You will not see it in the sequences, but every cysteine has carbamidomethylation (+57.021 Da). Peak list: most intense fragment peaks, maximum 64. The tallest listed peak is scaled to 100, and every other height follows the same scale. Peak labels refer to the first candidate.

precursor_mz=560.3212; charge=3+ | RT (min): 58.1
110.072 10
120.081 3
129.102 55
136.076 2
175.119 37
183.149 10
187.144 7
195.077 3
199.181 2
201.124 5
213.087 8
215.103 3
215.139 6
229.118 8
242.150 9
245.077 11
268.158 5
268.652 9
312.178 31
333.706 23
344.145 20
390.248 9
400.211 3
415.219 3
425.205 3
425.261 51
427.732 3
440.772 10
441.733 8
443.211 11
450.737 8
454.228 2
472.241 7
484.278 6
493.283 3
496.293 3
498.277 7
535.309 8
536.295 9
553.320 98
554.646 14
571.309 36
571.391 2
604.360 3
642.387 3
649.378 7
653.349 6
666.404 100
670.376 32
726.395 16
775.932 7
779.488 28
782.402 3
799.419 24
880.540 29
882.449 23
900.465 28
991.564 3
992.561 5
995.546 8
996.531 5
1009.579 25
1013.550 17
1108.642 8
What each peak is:
y1+ +R	175.119
y2+ +H	312.178
y3+ +L	425.261
y4+ +Q	553.320
y5+ +L	666.404
y5++	333.706
y6+ +L	779.488
y6++	390.248
y7+ +T	880.540
y7++	440.772
y8+ +E	1009.579
y9+ +V	1108.642
y10++ +V	604.360
y12++ +ED	726.395
y13++ +V	775.932
b4+	472.241
b5+ +V	571.309
b6+ +V	670.376
b7+ +E	799.419
b7++	400.211
b8+ +T	900.465
b8++	450.737
b9+ +L	1013.550
y4-H2O+	535.309
y4-NH3+	536.295
y4-NH3++	268.652
y5-NH3+	649.378
y8-H2O+	991.564
y8-NH3+	992.561
y8-H2O++	496.293
b4-H2O+	454.228
b6-NH3+	653.349
b8-H2O+	882.449
b8-H2O++	441.733
b9-H2O+	995.546
b9-NH3+	996.531
b9-H2O++	498.277
parent-NH3+++	554.646
int TL-CO	187.144
int VE-CO	201.124
int DV	215.103
int TL	215.139
int VE	229.118
int LQ	242.150
int ED	245.077
int VED	344.145
int VEDV	443.211
H immonium	110.072
Top hit: KVEDVVETLLQLHR (prob. 0.99)
Monoisotopic mass: 1677.9414 Da
Precursor mass error: +0.2 ppm
Bond coverage: 12 of 13
Protein match: Protein FAN (NSMAF, Q92636)
Protein's organism: Homo sapiens
Observed mass: 1677.942 Da
Order taken from the database: E3-D4

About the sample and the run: The sample derives from Homo sapiens. Frag. method: HCD.